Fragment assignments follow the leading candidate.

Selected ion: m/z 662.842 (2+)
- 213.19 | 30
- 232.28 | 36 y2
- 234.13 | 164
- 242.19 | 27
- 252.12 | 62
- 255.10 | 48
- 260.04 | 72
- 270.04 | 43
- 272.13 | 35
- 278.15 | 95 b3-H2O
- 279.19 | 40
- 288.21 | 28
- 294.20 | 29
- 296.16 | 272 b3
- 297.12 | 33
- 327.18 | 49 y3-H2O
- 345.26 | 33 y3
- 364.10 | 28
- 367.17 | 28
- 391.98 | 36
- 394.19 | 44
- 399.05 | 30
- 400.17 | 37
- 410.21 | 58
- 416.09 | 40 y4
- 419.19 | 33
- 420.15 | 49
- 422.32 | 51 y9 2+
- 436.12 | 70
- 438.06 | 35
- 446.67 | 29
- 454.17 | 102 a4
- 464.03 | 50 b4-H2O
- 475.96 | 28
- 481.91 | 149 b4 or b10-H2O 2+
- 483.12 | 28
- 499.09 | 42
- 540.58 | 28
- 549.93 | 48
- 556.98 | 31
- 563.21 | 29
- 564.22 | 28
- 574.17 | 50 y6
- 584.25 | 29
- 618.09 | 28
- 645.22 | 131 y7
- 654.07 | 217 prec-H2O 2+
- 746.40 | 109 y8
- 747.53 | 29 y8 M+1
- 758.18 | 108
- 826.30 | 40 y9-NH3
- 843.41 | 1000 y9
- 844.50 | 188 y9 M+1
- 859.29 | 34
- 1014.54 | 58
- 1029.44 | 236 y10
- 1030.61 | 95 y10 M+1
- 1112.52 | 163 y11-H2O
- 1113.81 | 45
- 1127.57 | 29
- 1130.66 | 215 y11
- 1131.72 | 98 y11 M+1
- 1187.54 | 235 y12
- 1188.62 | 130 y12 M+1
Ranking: {"HGTWPTASAALGR": "high, 99%"}
PTMs: none | Bonds covered: 10 of 12 | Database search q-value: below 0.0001 | Species: Bacillus subtilis | Precursor neutral mass: 1323.669 Da

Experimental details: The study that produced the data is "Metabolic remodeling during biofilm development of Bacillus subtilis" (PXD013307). The analysed material came from Bacillus subtilis subsp. subtilis NCIB 3610 = ATCC 6051 = DSM 10. The sample: strain: NCIB 3610; material: pellicle biofilm cells; time: 28 h. Digested with trypsin. Peptides were fragmented with HCD. Fragment m/z values are accurate only to about 0.5.